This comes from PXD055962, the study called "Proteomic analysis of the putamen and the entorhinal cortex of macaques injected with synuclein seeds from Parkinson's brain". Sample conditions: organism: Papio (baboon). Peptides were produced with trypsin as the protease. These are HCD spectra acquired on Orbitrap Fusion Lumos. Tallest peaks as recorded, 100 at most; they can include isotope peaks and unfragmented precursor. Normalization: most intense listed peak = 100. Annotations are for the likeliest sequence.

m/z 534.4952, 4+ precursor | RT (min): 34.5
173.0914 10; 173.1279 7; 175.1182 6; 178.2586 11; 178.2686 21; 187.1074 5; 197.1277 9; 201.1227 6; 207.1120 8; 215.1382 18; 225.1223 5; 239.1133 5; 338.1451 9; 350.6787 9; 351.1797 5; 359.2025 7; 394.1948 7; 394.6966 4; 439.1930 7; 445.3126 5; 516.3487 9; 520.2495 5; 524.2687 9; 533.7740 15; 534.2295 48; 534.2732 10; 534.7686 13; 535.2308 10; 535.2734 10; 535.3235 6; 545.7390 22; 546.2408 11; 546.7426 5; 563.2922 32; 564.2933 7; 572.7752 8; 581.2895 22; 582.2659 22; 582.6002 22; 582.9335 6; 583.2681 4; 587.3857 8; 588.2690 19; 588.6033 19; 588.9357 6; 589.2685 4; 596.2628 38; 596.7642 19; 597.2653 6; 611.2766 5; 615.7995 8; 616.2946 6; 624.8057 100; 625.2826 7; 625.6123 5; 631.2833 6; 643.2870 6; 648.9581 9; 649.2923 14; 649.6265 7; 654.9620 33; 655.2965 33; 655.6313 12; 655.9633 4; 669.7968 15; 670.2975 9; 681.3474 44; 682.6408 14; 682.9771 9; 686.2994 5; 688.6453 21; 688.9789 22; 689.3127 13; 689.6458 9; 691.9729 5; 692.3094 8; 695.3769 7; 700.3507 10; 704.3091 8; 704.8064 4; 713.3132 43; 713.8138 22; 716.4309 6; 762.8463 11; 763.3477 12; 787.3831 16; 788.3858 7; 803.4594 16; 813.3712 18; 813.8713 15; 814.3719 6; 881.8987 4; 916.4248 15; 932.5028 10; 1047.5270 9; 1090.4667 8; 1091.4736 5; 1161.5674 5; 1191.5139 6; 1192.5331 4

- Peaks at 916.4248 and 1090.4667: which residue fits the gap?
  Difference 174.0419, in line with cysteine (C) with propionamide (residue mass 174.0463).

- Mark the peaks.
  y1 +R	175.12
y3 +SP	359.20
y5 +GF	563.29
y6 +H	700.35
y6++	350.68
y7 +S	787.38
y7++	394.19
y8 +E	916.42
y9 +C(+71.04)	1090.47
y9++	545.74
y10 +T	1191.51
y10++	596.26
y11++ +F	669.80
y12++ +S	713.31
y13++ +V	762.85
y14++ +T	813.37
y15++ +H	881.90
y15+++	588.27
y16+++ +E	631.28
y17+++ +A	654.96
y18+++ +T	688.65
b2 +AT	173.09
b6	611.28
y12-H2O++	704.31
int TV-CO	173.13
int VS	187.11
int TV	201.12
int HT	239.11
int AEH	338.15
int TAEH	439.19
y6++ iso1	351.18
y7++ iso1	394.70
y9++ iso1	546.24
y9++ iso2	546.74
y5 iso1	564.29
y15+++ iso1	588.60
y15+++ iso2	588.94
y15+++ iso3	589.27
y10++ iso1	596.76
y10++ iso2	597.27
y17+++ iso1	655.30
y17+++ iso2	655.63
y17+++ iso3	655.96
y11++ iso1	670.30
y18+++ iso1	688.98
y18+++ iso2	689.31
y18+++ iso3	689.65
y12-H2O++ iso1	704.81
y12++ iso1	713.81
y13++ iso1	763.35
y7 iso1	788.39
y14++ iso1	813.87
y14++ iso2	814.37
y9 iso1	1091.47

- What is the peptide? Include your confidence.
  ATAEHTVSFTC(+71.04)ESHGFSPR
Conf.: fairly confident, 90%